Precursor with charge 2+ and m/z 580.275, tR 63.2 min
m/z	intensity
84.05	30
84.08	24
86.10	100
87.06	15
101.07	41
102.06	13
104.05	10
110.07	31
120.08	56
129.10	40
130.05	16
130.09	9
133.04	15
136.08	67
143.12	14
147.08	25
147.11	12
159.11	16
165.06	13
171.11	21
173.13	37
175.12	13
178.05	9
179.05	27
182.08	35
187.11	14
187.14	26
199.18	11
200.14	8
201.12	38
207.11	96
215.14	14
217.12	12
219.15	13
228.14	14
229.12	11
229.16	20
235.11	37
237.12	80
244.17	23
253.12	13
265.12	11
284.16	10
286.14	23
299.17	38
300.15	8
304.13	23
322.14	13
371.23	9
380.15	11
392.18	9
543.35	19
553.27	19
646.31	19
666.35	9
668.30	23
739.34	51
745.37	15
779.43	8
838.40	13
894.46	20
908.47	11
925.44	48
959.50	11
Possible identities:
1. SFSVADYNTR: 0.99
Mods: none
Monoisotopic mass: 1158.5306 Da
Backbone bonds with an ion: 6 of 9
Source protein: Uncharacterized protein (NEMVEDRAFT_v1g207976, A7S7G8)
Location: 400-409
Taxon: Nematostella vectensis
Order not shown by the fragments: S1-F2, Y7-T9
Peak annotations:
ion	m/z
y1 +R	175.12
y4 +YNT	553.27
y5 +D	668.30
y6 +A	739.34
y7 +V	838.40
y8 +S	925.44
b2 +SF	235.11
b3 +S	322.14
b3-H2O	304.13
a2	207.11
internal VAD	286.14
imm N	87.06
imm F	120.08
imm Y	136.08

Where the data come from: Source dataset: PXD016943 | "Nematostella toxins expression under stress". The material is from Nematostella vectensis. Recorded for this sample: material: whole polyps (3 females pooled); strain: North Carolina population; treatment: control (20 °C, normal conditions). The proteins were cleaved with trypsin. The mass spectrometer used was Q Exactive, with HCD as the fragmentation method.